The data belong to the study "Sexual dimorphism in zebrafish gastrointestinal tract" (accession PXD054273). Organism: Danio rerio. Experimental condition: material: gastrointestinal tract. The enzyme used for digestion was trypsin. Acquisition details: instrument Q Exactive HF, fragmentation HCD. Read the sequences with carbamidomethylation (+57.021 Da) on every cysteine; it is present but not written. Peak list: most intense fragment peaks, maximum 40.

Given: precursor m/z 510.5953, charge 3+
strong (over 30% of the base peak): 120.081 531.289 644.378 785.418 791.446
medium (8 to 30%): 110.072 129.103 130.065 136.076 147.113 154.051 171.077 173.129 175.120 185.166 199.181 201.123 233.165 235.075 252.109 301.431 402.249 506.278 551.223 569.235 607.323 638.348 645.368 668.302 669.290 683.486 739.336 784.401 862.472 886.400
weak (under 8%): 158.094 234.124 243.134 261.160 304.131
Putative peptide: NHTSEVAFIENLR 0.99
Modifications: none
Calculated monoisotopic mass: 1528.7634 Da
Error: +0.4 ppm
Bond coverage: 8 of 12
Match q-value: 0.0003
Source protein: Unconventional myosin-Ic (myo1cb, A0A286Y9H2)
Position in protein: 63-75
Fragment ions: 175.120 y1 | 402.249 y3 | 531.289 y4 | 644.378 y5 | 791.446 y6 | 862.472 y7 | 252.109 b2 | 569.235 b5 | 668.302 b6 | 739.336 b7 | 886.400 b8 | 158.094 y1-NH3 | 551.223 b5-H2O | 233.165 internal FI-CO | 243.134 internal IE | 261.160 internal FI | 110.072 imm. H | 120.081 imm. F